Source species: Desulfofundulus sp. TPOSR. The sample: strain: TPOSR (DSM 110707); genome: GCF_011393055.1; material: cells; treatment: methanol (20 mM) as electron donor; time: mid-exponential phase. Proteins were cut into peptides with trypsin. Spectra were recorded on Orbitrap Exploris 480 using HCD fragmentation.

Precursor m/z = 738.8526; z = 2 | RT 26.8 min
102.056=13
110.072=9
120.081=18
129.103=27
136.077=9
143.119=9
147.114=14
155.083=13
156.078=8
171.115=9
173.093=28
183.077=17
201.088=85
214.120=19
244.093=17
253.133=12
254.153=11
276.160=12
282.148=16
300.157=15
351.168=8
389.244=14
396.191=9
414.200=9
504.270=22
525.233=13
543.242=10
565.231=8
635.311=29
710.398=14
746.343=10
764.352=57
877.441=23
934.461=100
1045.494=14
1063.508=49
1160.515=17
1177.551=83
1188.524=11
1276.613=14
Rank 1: EAVNEGLEMDLEK, very high
Modifications: none | Elemental formula: C61H101N15O25S | Precursor mass error: +6.3 ppm | Intensity explained: 86% | Bonds covered: 11 of 12 | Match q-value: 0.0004 | Source protein: short-chain-enoyl-CoA hydratase (SAMN02745219_02857, A0A1M6KEN0) | Measured neutral mass: 1475.691 Da
Annotation: a1 = 102.06 | y1-H2O = 129.10 | internal AV-CO = 143.12 | y1 = 147.11 | internal AV = 171.12 | a2 = 173.09 | b2-H2O = 183.08 | b2 = 201.09 | internal VN = 214.12 | internal NE = 244.09 | y2 = 276.16 | b3-H2O = 282.15 | b3 = 300.16 | y3 = 389.24 | b4-H2O = 396.19 | b4 = 414.20 | y4 = 504.27 | b5-H2O = 525.23 | b5 = 543.24 | y5 = 635.31 | y6-H2O = 746.34 | y6 = 764.35 | y7 = 877.44 | y8 = 934.46 | y9-H2O = 1045.49 | y9 = 1063.51 | y10-NH3 = 1160.52 | y10 = 1177.55 | y11 = 1276.61